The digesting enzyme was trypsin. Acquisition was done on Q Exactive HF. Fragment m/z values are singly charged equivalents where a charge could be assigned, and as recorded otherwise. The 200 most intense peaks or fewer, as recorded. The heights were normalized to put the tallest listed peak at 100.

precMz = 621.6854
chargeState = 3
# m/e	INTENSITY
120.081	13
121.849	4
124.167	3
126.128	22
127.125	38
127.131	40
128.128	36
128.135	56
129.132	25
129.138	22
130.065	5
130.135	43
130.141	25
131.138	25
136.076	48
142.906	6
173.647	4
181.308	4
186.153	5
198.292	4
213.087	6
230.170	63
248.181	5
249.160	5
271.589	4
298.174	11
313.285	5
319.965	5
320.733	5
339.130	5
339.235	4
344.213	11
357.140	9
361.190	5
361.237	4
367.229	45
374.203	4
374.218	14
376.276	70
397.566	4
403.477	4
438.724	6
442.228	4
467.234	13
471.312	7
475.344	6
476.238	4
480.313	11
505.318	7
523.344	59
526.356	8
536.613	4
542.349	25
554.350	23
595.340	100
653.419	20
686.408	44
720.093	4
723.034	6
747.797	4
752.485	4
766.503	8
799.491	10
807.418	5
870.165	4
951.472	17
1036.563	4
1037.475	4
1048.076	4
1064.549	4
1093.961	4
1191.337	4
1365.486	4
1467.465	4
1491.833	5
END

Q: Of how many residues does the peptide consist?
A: The peptide is 12 residues long.

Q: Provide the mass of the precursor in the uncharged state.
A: Result 1862.034 Da; calc: (m/z − 1.00728) × 3.

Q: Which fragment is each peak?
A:
- y1, 376.276
- y2, 523.344
- y3, 686.408
- y4, 799.491
- b1, 367.229
- b2, 480.313
- b3, 595.340
- b3^2+, 298.174
- b5, 807.418
- b7, 951.472
- b7^2+, 476.238
- b8, 1064.549
- b6-18^2+, 438.724
- b7-18^2+, 467.234
- a1, 339.235
- a8, 1036.563
- internal-DP, 213.087
- internal-PDSG, 357.140
- imm(F), 120.081
- imm(Y), 136.076
- tag ion, 230.170
- reporter ion, 126.128
- reporter ion, 127.125
- reporter ion, 127.131
- reporter ion, 128.128
- reporter ion, 128.135
- reporter ion, 129.132
- reporter ion, 129.138
- reporter ion, 130.135
- reporter ion, 130.141
- reporter ion, 131.138

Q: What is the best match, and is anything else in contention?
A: [TMT6plex]-HIDPDSGLIYFK[TMT6plex]
Estimated probability: 99%
Alternative assignments: none in contention

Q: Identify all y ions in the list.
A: y1, y2, y3 and y4.

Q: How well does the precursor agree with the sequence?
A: Error 0.0 ppm vs. calculated m/z 621.6854.

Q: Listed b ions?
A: b1, b2, b3, b5, b7 and b8.